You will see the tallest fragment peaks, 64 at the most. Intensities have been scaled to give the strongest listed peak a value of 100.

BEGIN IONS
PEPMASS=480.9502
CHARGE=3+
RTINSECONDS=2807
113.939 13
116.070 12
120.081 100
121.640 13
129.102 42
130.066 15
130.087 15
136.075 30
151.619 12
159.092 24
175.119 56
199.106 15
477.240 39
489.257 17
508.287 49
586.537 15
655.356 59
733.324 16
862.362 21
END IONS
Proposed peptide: KKTFPALFGLYR
Chance of being right: 0.90
Mods: none; Elemental formula: C71H109N17O15; Calculated mass: 1439.8289 Da; Precursor mass error: -0.1 ppm; Bonds covered: 4 of 11; Source protein: Glucose-6-phosphate 1-dehydrogenase (ASPBRDRAFT_37954, A0A1L9UVB2); Residues: 21-32; Neutral mass: 1439.829 Da; Order not fixed by the main ion series: T3-L7, G9-Y11
Marked peaks: Imm-F at 120.08, y5 at 655.36, y1 at 175.12, y4 at 508.29, b2²⁺ at 129.10, Imm-Y at 136.08

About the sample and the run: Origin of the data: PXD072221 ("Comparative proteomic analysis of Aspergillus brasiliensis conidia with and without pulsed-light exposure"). The sample was prepared from Aspergillus brasiliensis CBS 101740. Experimental condition: strain: CBS 101740; material: conidia; treatment: untreated control; dose: 0 J/cm2. The digestion used trypsin. Note that the instrument was Q Exactive HF.